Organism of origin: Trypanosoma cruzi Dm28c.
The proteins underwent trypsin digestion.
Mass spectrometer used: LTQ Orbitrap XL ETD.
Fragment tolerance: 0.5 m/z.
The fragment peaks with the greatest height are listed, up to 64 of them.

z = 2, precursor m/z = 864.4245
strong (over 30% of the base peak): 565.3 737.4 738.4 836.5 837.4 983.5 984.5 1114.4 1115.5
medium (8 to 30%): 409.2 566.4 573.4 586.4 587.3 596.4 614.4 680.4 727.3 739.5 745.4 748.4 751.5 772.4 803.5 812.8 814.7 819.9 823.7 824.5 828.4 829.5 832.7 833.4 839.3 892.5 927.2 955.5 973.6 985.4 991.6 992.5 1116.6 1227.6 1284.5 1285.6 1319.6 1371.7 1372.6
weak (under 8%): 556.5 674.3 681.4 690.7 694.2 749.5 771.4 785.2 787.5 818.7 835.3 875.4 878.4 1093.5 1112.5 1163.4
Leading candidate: LGDASGLMFVGDGVFSR, near certain
Modifications: none
Elemental formula: C76H118N20O24S
Theoretical neutral mass: 1726.8349 Da
Share of listed intensity explained: 67%
Protein match: CHAT domain-containing protein (TCDM_07956, V5D9G5)
Interpreted peaks: 737.4 is y7, 983.5 is y9, 1114.4 is y10, 836.5 is y8, 1115.5 is y10+i, 984.5 is y9+i, 738.4 is y7+i, 565.3 is y5, 837.4 is y8+i, 991.6 is b10, 596.4 is b7-H2O, 1284.5 is y12, 727.3 is b8-H2O, 745.4 is b8, 973.6 is b10-H2O, 1285.6 is y12+i, 1371.7 is y13, 1227.6 is y11, 892.5 is b9, 992.5 is b10+i, 566.4 is y5+i, 1372.6 is y13+i, 614.4 is b7, 409.2 is y3, 680.4 is y6, 1319.6 is b14, 586.4 is a7, 1163.4 is b12, 875.4 is b9-NH3